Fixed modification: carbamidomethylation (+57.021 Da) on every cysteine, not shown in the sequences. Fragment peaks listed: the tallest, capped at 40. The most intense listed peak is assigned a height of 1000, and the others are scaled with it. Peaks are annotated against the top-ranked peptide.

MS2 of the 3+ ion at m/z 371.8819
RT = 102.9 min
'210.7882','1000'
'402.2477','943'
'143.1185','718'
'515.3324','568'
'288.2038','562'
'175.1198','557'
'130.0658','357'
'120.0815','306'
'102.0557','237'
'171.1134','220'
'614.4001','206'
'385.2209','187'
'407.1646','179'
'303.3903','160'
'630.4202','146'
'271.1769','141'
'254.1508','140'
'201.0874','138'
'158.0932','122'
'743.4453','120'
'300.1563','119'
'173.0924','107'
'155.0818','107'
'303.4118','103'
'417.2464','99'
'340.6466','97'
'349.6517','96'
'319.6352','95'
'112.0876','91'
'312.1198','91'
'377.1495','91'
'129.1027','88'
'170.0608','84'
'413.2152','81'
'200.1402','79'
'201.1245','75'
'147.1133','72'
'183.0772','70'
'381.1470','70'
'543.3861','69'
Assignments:
175.1198 → y1
288.2038 → y2
402.2477 → y3
515.3324 → y4
614.4001 → y5
743.4453 → y6
171.1134 → b2
300.1563 → b3
158.0932 → y1-NH3
271.1769 → y2-NH3
385.2209 → y3-NH3
143.1185 → a2
173.0924 → EA-CO internal
183.0772 → EA-H2O internal
201.0874 → EA internal
102.0557 → imm. E
112.0876 → imm. R-NH3
Proposed peptides:
1) GIEAEVINLR [confident, 99%]
PTMs: none | Molecular formula: C48H84N14O16 | Share of listed intensity explained: 58% | Cleavages seen: 8 of 9 | Species: Drosophila melanogaster | Measured neutral mass: 1112.624 Da | Residues whose order the peaks leave open: G1-I2

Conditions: Sample source (organism): Drosophila melanogaster. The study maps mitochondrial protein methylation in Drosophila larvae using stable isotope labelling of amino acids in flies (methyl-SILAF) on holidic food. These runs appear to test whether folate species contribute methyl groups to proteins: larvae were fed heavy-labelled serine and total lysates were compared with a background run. Proteins were subjected to digestion with trypsin. Precursors were fragmented using HCD.